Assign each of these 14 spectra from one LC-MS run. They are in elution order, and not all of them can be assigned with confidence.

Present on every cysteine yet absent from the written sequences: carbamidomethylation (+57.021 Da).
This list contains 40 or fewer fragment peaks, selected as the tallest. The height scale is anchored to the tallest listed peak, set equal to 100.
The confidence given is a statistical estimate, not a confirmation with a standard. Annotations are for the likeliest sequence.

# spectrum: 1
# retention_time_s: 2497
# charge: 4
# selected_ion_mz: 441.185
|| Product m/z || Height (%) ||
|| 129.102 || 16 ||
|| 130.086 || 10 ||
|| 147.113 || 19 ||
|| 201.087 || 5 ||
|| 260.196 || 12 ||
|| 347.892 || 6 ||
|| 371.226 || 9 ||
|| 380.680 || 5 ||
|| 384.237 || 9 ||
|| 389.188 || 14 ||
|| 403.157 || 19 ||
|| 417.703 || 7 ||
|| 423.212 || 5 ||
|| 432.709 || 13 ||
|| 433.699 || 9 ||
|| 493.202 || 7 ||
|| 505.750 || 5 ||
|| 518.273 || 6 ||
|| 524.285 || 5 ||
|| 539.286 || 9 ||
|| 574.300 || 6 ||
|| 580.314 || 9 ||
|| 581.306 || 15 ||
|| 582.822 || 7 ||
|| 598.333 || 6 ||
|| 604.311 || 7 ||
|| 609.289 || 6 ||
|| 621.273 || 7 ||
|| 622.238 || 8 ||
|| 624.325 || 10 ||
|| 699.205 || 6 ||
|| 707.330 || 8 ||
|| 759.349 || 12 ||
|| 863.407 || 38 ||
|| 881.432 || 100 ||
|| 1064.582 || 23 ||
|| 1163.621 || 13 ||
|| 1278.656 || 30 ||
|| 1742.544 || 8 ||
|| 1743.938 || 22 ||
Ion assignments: no ion series assigned
Proposed peptide: no peptide assigned

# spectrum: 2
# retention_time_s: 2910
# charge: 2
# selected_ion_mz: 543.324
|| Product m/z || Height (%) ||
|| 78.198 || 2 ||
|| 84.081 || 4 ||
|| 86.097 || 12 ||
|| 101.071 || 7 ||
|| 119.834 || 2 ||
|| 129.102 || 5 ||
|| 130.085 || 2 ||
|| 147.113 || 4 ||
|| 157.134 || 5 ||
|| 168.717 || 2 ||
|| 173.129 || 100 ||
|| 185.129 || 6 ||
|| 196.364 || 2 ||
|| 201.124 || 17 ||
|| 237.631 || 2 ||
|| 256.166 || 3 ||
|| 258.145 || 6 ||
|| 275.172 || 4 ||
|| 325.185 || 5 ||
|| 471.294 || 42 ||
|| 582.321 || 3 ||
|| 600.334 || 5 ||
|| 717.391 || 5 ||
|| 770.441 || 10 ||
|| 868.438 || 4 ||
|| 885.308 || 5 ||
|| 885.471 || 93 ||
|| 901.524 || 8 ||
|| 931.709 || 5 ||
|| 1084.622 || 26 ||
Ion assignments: imm K-NH3 84.08, imm L/I 86.10, y(1)-H2O 129.10, y(1)-NH3 130.09, y(1) 147.11, a(2) 157.13, b(2) 185.13, b(3) 256.17, y(6) 717.39, y(8) 901.52
Proposed peptide: IAALMDKPVK 0.70

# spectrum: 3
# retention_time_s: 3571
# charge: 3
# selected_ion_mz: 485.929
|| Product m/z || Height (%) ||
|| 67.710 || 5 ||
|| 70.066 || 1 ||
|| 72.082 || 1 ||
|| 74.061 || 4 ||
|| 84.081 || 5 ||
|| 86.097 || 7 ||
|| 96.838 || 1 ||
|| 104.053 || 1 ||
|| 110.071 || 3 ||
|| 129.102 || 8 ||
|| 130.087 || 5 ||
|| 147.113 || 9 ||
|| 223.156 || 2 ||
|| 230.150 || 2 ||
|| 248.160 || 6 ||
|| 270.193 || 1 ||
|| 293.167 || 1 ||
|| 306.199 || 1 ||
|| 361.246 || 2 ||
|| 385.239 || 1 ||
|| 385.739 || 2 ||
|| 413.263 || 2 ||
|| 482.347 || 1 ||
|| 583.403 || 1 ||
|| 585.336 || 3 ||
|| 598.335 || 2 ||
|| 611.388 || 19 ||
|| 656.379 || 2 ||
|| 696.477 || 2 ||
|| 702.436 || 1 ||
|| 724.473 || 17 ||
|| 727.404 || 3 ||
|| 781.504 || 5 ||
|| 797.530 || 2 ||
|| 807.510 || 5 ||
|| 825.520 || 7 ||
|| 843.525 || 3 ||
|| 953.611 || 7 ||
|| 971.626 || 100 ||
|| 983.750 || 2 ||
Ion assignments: imm V 72.08, y(1)^2 74.06, imm K-NH3 84.08, imm L/I 86.10, imm M 104.05, imm H 110.07, y(1)-H2O 129.10, y(1)-NH3 130.09, y(1) 147.11, b(2) 270.19, b(5)^2 293.17, b(5) 585.34, y(6) 598.34, b(6) 656.38, b(7) 727.40
Proposed peptide: RISLDAAMASGHVK 0.80
Probably mixed in: LRVIELTK, charge 2, m/z 486.32; its peaks: y(2) 248.16, y(3) 361.25, b(4) 482.35, b(5) 611.39, y(6) 702.44, b(6) 724.47, b(7) 825.52

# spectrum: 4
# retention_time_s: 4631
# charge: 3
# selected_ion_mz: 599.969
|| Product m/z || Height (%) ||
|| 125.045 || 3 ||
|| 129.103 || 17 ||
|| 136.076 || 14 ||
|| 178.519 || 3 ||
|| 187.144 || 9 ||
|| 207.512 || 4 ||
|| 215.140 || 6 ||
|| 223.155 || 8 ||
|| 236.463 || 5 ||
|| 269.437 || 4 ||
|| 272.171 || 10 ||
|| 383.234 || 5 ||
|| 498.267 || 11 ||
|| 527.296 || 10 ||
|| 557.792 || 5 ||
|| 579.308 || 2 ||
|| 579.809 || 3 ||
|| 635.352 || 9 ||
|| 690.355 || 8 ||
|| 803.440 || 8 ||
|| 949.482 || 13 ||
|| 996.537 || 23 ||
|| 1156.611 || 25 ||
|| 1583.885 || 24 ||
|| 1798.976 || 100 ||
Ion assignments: no ion series assigned
Proposed peptide: unidentified

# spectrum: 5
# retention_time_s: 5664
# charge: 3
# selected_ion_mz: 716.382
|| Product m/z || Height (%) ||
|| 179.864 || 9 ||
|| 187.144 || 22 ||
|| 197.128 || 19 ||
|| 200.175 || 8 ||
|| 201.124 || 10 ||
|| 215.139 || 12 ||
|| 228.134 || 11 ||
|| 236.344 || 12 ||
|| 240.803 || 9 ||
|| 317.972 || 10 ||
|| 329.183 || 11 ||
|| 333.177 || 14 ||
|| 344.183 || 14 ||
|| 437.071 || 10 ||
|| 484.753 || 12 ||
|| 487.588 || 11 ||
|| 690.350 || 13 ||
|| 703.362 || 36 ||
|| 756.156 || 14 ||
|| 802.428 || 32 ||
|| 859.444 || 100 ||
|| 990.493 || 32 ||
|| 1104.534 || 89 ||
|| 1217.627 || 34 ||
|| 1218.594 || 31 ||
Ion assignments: no ion series assigned
Proposed peptide: no reliable match
Several fragments fit a peptide of similar m/z: ITLNMGVGEAIADK, charge 2, m/z 716.38; its peaks: b(2) 215.14, y(3) 333.18, y(7) 703.36, y(8) 802.43, y(10) 990.49, y(11) 1104.53, y(12) 1217.63

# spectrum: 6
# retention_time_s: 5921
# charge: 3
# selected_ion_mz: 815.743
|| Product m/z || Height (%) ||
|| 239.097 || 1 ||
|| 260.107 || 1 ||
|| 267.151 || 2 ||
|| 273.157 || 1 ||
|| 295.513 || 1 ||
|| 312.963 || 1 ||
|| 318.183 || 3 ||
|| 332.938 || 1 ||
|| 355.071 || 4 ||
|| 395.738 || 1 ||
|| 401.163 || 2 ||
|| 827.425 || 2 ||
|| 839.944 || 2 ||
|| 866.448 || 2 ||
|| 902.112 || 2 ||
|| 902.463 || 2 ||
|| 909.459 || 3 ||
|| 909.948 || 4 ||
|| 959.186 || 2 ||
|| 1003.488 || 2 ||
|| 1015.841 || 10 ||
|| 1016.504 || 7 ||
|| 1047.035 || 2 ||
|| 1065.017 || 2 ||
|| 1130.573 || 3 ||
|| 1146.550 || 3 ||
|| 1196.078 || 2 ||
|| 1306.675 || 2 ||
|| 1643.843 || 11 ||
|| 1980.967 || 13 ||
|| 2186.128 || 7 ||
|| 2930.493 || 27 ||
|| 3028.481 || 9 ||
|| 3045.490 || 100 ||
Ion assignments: b(3) 318.18, y(16)^2 909.46, y(14) 1643.84, y(17) 1980.97
Proposed peptide: VAFFYSSPTVTDQNQWVKEAK 0.90
PTMs: none | Calculated monoisotopic mass: 2444.2012 Da | Cleavages seen: 4 of 20 | Order not fixed by the main ion series: V1-F3, P8-K21

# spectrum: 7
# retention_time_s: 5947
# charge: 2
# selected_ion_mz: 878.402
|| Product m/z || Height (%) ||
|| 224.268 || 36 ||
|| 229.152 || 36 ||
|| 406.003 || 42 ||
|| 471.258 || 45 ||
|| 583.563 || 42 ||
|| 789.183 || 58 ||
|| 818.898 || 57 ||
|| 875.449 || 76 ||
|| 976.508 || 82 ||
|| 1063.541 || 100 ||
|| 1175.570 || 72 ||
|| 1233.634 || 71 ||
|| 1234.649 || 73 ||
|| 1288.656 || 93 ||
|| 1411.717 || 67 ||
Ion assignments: y(8) 875.45, y(9) 976.51
Proposed peptide: MDNAYNATLLNSEGSR 0.60

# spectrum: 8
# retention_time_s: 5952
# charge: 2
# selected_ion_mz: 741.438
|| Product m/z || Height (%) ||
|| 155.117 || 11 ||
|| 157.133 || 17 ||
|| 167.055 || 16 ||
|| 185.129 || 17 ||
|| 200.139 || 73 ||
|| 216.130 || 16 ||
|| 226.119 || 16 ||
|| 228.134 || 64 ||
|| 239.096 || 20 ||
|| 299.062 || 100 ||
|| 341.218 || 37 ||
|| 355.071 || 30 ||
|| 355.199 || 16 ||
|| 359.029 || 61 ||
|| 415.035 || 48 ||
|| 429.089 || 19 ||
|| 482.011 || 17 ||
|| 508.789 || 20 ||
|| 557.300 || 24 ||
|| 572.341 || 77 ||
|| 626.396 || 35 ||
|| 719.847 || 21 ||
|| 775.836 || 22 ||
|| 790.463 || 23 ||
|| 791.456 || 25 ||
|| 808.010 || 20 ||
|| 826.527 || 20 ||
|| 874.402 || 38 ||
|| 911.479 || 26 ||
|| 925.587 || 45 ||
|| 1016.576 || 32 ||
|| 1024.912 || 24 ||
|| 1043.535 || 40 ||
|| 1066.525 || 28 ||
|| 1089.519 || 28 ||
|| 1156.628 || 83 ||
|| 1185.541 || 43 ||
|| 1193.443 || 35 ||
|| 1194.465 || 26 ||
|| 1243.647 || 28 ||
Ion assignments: b(5) 557.30, y(6) 626.40, y(8) 826.53, y(9) 925.59
Proposed peptide: VTQEVVSIPAALVR 0.45

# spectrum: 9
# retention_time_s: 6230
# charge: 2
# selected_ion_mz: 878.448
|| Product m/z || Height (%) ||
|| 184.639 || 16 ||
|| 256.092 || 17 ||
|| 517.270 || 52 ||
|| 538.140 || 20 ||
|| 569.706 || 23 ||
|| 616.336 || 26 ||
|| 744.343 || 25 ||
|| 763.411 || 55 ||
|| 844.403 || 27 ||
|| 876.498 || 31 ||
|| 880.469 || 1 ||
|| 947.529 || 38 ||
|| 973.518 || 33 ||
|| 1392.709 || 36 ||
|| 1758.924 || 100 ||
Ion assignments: y(5) 616.34, y(6) 763.41, y(7) 876.50
Proposed peptide: M[Oxidation]REAGGYVLFDVNLR 0.60

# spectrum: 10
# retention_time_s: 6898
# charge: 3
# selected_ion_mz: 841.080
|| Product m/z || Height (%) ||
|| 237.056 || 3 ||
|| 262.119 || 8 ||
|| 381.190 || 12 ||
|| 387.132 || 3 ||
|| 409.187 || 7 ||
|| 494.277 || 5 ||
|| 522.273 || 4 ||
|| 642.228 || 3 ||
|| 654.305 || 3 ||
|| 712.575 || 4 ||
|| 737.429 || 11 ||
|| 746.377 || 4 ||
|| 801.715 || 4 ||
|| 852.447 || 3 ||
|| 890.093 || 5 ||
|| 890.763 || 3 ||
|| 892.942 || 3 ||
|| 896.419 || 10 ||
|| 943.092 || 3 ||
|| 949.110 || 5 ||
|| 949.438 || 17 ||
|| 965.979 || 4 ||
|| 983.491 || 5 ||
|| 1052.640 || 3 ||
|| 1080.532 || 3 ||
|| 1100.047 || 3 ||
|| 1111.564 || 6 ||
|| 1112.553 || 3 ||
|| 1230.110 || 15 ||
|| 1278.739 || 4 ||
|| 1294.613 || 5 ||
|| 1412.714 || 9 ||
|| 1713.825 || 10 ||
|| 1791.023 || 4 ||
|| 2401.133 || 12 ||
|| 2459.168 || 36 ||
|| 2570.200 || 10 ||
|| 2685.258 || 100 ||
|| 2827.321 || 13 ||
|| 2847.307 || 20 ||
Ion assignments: no ion series assigned
Proposed peptide: not identified

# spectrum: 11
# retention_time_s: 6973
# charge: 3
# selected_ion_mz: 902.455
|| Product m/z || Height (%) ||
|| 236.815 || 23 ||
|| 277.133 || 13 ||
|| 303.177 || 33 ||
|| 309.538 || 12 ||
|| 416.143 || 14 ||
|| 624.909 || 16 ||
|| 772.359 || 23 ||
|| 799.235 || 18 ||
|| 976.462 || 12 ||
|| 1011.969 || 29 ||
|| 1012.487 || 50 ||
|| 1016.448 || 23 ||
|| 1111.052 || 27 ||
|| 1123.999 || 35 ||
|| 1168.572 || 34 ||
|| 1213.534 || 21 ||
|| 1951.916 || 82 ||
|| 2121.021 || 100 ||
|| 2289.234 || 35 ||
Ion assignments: y(2) 303.18, y(17)^2 976.46, y(20)^2 1111.05, y(17) 1951.92
Proposed peptide: GITVNVVAPGFIETDMTRALSDDQR 0.60

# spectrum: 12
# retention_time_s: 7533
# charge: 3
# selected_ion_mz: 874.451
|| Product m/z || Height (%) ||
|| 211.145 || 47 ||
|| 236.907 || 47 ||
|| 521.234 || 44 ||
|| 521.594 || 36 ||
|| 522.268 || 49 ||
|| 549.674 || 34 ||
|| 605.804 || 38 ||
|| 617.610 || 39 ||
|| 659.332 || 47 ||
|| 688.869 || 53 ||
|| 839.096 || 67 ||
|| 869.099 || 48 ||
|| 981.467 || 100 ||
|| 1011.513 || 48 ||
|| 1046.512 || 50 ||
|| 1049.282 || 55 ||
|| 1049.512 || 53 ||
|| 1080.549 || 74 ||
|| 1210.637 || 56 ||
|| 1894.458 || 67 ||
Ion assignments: y(5) 521.23, b(11)^2 605.80, b(13)-H2O^2 688.87, y(9) 981.47, y(10) 1080.55, b(11) 1210.64
Proposed peptide: QSNLIRQPDGTIAFVVDFVGADMK 0.60

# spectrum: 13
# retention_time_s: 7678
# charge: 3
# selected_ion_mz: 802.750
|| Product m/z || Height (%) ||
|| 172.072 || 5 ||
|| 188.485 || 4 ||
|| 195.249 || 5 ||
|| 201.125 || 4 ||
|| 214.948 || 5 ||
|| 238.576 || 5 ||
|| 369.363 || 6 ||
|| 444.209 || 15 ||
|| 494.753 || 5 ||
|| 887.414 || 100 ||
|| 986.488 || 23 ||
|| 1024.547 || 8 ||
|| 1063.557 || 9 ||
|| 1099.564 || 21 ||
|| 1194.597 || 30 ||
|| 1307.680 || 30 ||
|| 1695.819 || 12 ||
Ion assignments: no ion series assigned
Proposed peptide: unidentified

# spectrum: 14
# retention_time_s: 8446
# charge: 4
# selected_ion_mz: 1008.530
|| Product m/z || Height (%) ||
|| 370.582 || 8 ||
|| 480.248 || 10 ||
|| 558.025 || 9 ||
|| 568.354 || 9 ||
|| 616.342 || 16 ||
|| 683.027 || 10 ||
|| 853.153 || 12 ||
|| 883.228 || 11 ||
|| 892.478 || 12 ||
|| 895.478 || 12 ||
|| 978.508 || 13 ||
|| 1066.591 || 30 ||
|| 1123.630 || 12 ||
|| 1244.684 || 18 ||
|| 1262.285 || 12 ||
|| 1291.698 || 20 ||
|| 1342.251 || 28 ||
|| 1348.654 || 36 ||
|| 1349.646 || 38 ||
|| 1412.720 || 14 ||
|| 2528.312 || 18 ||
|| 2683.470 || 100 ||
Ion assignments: no ion series assigned
Proposed peptide: no confident match

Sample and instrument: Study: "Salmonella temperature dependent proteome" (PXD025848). Organism: Salmonella enterica subsp. enterica serovar Typhimurium str. 14028S. The study examines how Salmonella Typhimurium adapts its proteome to growth outside the host, combining nutrient-rich (LB) or minimal (PCN) medium with growth temperatures from 8 °C to 37 °C. Whole-cell lysates of wild-type cultures at late-log phase were analysed by label-free quantification, with three biological replicates per condition. Each lower temperature was compared with 37 °C in the same medium. Peptides were produced with trypsin as the protease. Spectrometer: Q Exactive.